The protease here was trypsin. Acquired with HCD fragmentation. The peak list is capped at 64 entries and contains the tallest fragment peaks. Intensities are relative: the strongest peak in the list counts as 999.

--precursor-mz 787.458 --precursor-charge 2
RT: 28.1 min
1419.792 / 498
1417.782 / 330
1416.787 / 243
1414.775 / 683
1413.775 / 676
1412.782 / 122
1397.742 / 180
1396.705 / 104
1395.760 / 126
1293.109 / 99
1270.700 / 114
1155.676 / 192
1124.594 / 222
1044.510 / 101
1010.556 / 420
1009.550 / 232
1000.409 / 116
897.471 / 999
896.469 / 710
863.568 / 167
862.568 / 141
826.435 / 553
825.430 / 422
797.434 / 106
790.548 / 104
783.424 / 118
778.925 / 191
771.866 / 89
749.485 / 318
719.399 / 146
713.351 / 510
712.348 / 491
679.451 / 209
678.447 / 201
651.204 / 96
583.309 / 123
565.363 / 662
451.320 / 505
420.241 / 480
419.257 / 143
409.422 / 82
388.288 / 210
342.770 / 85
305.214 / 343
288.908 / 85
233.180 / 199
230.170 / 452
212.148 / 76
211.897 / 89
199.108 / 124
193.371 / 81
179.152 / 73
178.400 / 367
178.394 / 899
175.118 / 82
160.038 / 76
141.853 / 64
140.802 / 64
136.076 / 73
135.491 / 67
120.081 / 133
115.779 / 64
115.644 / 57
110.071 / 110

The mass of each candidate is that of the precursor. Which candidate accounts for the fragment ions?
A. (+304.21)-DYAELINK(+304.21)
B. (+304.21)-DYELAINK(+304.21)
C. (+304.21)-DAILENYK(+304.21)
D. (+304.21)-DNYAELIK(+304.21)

B = (+304.21)-DYELAINK(+304.21). Matched b and y ions by option: 7 for A, 11 for B, 2 for C and 2 for D.

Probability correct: 99%
Peak labels:
451.320  y1
565.363  y2
678.447  y3
749.485  y4
862.568  y5
420.241  b1
583.309  b2
712.348  b3
825.430  b4
896.469  b5
1009.550  b6
797.434  a4
136.076  imm(Y)
305.214  whole tag